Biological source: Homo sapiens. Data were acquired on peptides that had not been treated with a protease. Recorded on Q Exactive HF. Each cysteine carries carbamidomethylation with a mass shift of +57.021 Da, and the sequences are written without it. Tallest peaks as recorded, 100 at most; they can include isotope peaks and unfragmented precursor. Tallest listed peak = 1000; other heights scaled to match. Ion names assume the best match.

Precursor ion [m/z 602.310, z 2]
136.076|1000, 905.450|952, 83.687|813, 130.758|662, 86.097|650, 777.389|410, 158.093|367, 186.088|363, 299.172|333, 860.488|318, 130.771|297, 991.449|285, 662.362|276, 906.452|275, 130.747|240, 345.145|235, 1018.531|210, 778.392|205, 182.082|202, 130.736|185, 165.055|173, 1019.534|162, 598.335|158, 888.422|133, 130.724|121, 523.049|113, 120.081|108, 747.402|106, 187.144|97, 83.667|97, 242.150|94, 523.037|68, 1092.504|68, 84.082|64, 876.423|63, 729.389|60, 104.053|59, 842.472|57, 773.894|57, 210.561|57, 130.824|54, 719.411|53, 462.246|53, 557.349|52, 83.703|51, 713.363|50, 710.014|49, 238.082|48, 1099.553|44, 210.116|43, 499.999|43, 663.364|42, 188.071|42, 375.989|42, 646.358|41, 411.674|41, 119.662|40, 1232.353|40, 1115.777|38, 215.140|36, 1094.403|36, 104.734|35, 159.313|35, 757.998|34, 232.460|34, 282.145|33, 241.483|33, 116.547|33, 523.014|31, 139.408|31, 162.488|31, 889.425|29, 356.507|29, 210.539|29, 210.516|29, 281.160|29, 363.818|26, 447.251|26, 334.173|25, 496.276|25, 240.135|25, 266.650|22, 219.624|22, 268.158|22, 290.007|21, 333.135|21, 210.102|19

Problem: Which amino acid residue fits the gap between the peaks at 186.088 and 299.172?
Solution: Observed difference: 113.084. Matching residue: leucine or isoleucine (L/I). Residue mass: 113.084.

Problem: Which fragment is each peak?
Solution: y3 +TRW at 462.246, y5 +SL at 662.362, y6 +D at 777.389, y7 +Q at 905.450, y8 +I at 1018.531, b2 +NA at 186.088, b3 +I at 299.172, y7-NH3 at 888.422, b3-H2O at 281.160, b3-NH3 at 282.145, a2 at 158.093, imm L/I at 86.097, y5 M+1 at 663.364, y6 M+1 at 778.392, y7-NH3 M+1 at 889.425, y7 M+1 at 906.452, y8 M+1 at 1019.534

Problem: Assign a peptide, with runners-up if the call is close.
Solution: NAIQDSLTRW
Match probability: 0.99

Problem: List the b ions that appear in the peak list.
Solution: b2 and b3.